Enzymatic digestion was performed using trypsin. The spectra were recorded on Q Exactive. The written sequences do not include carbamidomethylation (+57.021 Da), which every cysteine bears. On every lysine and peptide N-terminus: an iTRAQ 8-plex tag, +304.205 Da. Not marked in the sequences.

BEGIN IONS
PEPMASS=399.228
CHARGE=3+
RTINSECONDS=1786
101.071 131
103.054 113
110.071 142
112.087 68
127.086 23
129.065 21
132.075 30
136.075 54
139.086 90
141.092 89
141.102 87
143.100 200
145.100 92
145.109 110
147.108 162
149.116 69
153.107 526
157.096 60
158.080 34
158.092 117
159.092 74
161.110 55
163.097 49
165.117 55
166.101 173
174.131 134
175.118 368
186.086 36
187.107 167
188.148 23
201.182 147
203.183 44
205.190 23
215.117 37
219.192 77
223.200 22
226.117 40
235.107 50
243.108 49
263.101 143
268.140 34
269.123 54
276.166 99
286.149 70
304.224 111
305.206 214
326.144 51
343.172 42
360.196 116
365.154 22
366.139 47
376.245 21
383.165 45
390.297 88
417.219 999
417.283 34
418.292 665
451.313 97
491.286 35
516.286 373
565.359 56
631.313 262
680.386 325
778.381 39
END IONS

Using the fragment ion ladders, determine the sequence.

Since the precursor at m/z 399.228 has charge 3+, its neutral mass is 1194.662 Da.

For the y series, read from the C-terminus and start from water plus a proton (19.018):
y1 175.118: +156.100 = R
y3 360.196: +185.078 = a gap that may be A + N, or G + Q (this step gives no order)
y4 417.219: +57.023 = G
y5 516.286: +99.067 = V
y6 631.313: +115.027 = D
y7 778.381: +147.068 = F
Mass difference, last y ion to MH+: 417.29 = L/I with the terminal +304.21

b series, read from the N-terminus, beginning at a proton (1.007):
b1 418.292: +417.285 = L/I with the terminal +304.21
b2 565.359: +147.067 = F
b3 680.386: +115.027 = D

Result: LFDVG(185.078 Da)R, incomplete where a mass is shown. L is written for L/I.

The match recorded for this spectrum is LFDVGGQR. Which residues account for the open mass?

GQ weighs 185.080, for the gap of 185.078.
Calculated mass 1194.666 Da; observed 1194.662 Da.

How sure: very strong
Peak annotations: 101.071 (imm Q), 112.087 (imm R-NH3), 157.096 (internal-VG), 158.092 (y1-NH3), 175.118 (y1), 186.086 (internal-GQ), 235.107 (internal-FD-CO), 243.108 (internal-GGQ), 263.101 (internal-FD), 286.149 (y2-NH3), 343.172 (y3-NH3), 360.196 (y3), 390.297 (a1), 417.219 (y4), 418.292 (b1), 516.286 (y5), 565.359 (b2), 631.313 (y6), 680.386 (b3), 778.381 (y7)